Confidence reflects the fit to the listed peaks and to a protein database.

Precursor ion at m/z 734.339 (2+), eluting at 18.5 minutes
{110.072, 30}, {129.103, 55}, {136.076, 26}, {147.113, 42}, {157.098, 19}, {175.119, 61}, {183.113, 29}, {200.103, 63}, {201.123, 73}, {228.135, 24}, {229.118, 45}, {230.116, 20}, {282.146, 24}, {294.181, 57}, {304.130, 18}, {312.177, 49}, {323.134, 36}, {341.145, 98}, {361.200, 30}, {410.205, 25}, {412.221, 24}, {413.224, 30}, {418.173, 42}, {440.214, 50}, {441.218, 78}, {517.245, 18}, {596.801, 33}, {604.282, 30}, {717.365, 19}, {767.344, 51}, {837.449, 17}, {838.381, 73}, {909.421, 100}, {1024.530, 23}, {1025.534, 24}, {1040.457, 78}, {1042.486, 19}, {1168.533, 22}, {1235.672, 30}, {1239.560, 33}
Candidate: EVAQMAAYYEHR (99%)
Modifications: none
Elemental formula: C64H94N18O20S
Intensity explained: 52%
Bonds covered: 9 of 11
Source protein: Replication factor C subunit 3 (RFC3, P40938)
Residues: 310-321
Taxon: Homo sapiens
Neutral mass: 1466.663 Da
Residues whose order the peaks leave open: E1-V2, A3-Q4
Peak assignments: 175.12: y1, 312.18: y2, 441.22: y3, 604.28: y4, 767.34: y5, 838.38: y6, 909.42: y7, 1040.46: y8, 1239.56: y10, 229.12: b2, 282.15: b3-H2O, 410.21: b4-H2O, 201.12: a2, 200.10: AQ internal, 110.07: immonium H, 136.08: immonium Y

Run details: Taxon: Homo sapiens. Sample conditions: run type: fraction series; strain: Hep3B; material: cells; health: hepatocellular carcinoma; method: Q Exactive, data-dependent LC-MS/MS; fraction: fraction 23. MS/MS fragmentation: HCD.